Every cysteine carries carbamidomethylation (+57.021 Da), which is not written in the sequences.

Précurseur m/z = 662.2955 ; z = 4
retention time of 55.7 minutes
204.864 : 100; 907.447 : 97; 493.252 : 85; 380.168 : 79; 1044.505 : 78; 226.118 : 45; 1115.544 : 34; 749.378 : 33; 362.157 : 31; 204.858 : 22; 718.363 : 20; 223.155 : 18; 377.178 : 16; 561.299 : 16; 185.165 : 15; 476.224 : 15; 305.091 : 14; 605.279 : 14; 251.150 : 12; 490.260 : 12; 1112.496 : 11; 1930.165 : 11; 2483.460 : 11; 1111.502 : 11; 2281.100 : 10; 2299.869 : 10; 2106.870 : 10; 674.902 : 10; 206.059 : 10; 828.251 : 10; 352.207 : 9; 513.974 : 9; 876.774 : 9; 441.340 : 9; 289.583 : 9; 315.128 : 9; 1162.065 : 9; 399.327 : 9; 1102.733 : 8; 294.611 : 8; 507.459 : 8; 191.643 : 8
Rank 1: NQHIPQYCGSCWAHGTTSALSDR
Conf.: probable
Molecular formula: C110H164N36O37S2; Calculated monoisotopic mass: 2645.1500 Da; Precursor mass error: +1.1 ppm; Explained intensity: 63%; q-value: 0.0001; Precursor neutral mass: 2645.153 Da; Stretches of unproven order: N1-H3, P5-Q6, Y7-W12, G15-T16, T17-S18, S21-R23
Peak identities:
mz,ion
907.45,y9
493.25,b4
380.17,b3
1044.51,y10
226.12,internal PQ
1115.54,y11
749.38,y7
362.16,b3-H2O
718.36,b6
223.16,internal HI-CO
377.18,y3
561.30,y5
476.22,b4-NH3
305.09,internal CGS
251.15,internal HI
490.26,y4

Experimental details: Protein cleavage by trypsin. Spectra from Q Exactive.